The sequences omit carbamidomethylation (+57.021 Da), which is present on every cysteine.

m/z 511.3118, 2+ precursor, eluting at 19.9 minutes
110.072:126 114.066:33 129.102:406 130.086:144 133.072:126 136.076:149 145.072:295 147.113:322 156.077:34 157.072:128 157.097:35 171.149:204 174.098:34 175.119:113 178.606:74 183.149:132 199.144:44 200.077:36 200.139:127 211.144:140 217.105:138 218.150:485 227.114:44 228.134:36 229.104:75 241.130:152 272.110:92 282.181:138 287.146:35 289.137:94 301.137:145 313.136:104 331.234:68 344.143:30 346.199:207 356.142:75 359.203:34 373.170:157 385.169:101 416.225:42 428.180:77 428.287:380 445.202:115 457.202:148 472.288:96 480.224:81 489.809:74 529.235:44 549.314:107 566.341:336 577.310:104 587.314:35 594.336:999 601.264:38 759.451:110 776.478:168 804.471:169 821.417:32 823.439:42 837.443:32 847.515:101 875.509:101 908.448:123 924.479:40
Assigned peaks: 147.11 y1 +K | 218.15 y2 +A | 331.23 y3 +L | 428.29 y4 +P | 287.15 b2 +[+43.0058]-RS | 241.13 b4++ +PP | 594.34 b5 +I | 346.20 b6++ +P | 804.47 b7 +L | 875.51 b8 +A | 129.10 y1-H2O | 130.09 y1-NH3 | 200.14 y2-H2O | 577.31 b5-NH3 | 566.34 a5 | 776.48 a7 | 847.52 a8 | 282.18 int(PLA)
Best candidate: [+43.0058]-RSPPIPLAK
Chance of being right: 75%
Next best: none found
Measured neutral mass: 1020.609 Da

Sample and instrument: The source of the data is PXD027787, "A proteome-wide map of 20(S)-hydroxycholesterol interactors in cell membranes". Organism(s): Mus musculus. Sample conditions: strain: NIH3T3; material: cell lysate; extract: biotinylated 20(S)-hydroxycholesterol probe pulldown. The protease used was trypsin. Note that fragmentation was by HCD.